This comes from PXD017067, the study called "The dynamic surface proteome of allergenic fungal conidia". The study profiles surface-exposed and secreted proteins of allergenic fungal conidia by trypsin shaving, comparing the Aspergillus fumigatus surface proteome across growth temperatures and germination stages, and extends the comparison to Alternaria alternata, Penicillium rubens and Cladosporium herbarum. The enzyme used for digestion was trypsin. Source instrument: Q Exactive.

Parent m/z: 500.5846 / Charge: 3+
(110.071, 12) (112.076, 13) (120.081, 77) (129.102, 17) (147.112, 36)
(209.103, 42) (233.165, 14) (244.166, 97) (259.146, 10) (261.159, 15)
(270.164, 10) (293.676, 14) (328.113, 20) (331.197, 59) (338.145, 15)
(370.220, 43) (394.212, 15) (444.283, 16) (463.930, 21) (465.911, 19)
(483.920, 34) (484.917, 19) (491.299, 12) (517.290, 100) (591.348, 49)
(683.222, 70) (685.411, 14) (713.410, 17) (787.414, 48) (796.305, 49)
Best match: AHEDDDLLFLSPK
Confidence: firm, 99%
Mass error: +1.1 ppm; Cleavages seen: 9 of 12
Fragment assignments:
(110.071, 12)[Imm-H] (112.076, 13)[n/a] (120.081, 77)[Imm-F] (129.102, 17)[y1-H2O] (147.112, 36)[y1]
(209.103, 42)[b2] (233.165, 14)[int. LF-CO] (244.166, 97)[y2] (259.146, 10)[n/a] (261.159, 15)[int. LF]
(270.164, 10)[n/a] (293.676, 14)[n/a] (328.113, 20)[n/a] (331.197, 59)[y3] (338.145, 15)[b3]
(370.220, 43)[n/a] (394.212, 15)[n/a] (444.283, 16)[y4] (463.930, 21)[n/a] (465.911, 19)[n/a]
(483.920, 34)[n/a] (484.917, 19)[n/a] (491.299, 12)[n/a] (517.290, 100)[n/a] (591.348, 49)[y5]
(683.222, 70)[b6] (685.411, 14)[n/a] (713.410, 17)[n/a] (787.414, 48)[n/a] (796.305, 49)[b7]